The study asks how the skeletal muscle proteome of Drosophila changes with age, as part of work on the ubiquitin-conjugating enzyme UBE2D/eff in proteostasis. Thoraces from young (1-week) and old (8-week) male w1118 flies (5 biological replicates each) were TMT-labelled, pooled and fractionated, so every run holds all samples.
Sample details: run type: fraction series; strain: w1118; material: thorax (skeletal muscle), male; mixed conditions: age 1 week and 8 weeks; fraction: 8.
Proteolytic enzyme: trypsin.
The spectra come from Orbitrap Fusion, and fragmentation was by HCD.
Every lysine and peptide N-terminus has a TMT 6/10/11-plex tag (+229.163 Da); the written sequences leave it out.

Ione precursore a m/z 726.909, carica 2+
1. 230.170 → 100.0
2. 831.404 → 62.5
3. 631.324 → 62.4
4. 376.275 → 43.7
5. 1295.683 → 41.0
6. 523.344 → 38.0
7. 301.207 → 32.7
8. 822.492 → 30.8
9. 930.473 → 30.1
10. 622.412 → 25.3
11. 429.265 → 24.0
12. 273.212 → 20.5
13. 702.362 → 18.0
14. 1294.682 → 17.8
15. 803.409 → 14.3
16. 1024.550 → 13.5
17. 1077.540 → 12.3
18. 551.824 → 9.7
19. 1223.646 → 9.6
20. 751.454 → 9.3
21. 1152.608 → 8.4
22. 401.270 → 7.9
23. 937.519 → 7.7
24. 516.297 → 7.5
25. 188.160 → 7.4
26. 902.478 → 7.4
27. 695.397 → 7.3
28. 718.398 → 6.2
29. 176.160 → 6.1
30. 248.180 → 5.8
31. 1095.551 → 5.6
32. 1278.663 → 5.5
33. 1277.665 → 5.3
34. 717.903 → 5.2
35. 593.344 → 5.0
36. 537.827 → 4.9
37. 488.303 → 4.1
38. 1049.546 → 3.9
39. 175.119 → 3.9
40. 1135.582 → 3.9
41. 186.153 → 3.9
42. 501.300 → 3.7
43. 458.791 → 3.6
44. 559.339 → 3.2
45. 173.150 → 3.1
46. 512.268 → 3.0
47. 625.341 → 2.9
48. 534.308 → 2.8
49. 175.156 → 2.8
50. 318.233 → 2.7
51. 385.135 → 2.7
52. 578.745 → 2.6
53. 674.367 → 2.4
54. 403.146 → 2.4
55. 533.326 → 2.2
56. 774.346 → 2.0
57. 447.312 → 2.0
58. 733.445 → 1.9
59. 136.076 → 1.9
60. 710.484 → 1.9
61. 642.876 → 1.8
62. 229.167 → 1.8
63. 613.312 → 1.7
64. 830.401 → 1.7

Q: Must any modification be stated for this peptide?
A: The answer is no.

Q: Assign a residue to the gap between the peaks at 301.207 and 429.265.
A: They sit 128.058 apart, and that matches glutamine (Q) (residue mass 128.059).

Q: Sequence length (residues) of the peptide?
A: 9 residues.

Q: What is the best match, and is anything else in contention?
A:
1. AQSDAEVFK	0.99

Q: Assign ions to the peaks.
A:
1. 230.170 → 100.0 whole tag
2. 831.404 → 62.5 b6
3. 631.324 → 62.4 b4
4. 376.275 → 43.7 y1
5. 1295.683 → 41.0 none
6. 523.344 → 38.0 y2
7. 301.207 → 32.7 b1
8. 822.492 → 30.8 y5
9. 930.473 → 30.1 b7
10. 622.412 → 25.3 y3
11. 429.265 → 24.0 b2
12. 273.212 → 20.5 a1
13. 702.362 → 18.0 b5
14. 1294.682 → 17.8 none
15. 803.409 → 14.3 a6
16. 1024.550 → 13.5 y7
17. 1077.540 → 12.3 b8
18. 551.824 → 9.7 none
19. 1223.646 → 9.6 none
20. 751.454 → 9.3 y4
21. 1152.608 → 8.4 y8
22. 401.270 → 7.9 a2
23. 937.519 → 7.7 y6
24. 516.297 → 7.5 b3
25. 188.160 → 7.4 none
26. 902.478 → 7.4 a7
27. 695.397 → 7.3 none
28. 718.398 → 6.2 precursor-NH3²⁺
29. 176.160 → 6.1 none
30. 248.180 → 5.8 none
31. 1095.551 → 5.6 none
32. 1278.663 → 5.5 none
33. 1277.665 → 5.3 none
34. 717.903 → 5.2 precursor-H2O²⁺
35. 593.344 → 5.0 none
36. 537.827 → 4.9 none
37. 488.303 → 4.1 a3
38. 1049.546 → 3.9 a8
39. 175.119 → 3.9 none
40. 1135.582 → 3.9 y8-NH3
41. 186.153 → 3.9 none
42. 501.300 → 3.7 none
43. 458.791 → 3.6 none
44. 559.339 → 3.2 none
45. 173.150 → 3.1 none
46. 512.268 → 3.0 none
47. 625.341 → 2.9 none
48. 534.308 → 2.8 none
49. 175.156 → 2.8 none
50. 318.233 → 2.7 none
51. 385.135 → 2.7 none
52. 578.745 → 2.6 none
53. 674.367 → 2.4 a5
54. 403.146 → 2.4 internal-SDAE
55. 533.326 → 2.2 none
56. 774.346 → 2.0 none
57. 447.312 → 2.0 none
58. 733.445 → 1.9 y4-H2O
59. 136.076 → 1.9 none
60. 710.484 → 1.9 none
61. 642.876 → 1.8 none
62. 229.167 → 1.8 none
63. 613.312 → 1.7 b4-H2O
64. 830.401 → 1.7 none

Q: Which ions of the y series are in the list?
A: y1, y2, y3, y4, y5, y6, y7 and y8.

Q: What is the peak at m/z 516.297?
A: You are looking at b3 at m/z 516.297, which corresponds to the first 3 residues (AQS), charge 1+.

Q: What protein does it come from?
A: Ribosome biogenesis protein NSA2 homolog (Ip259, O76994), residues 125 to 133.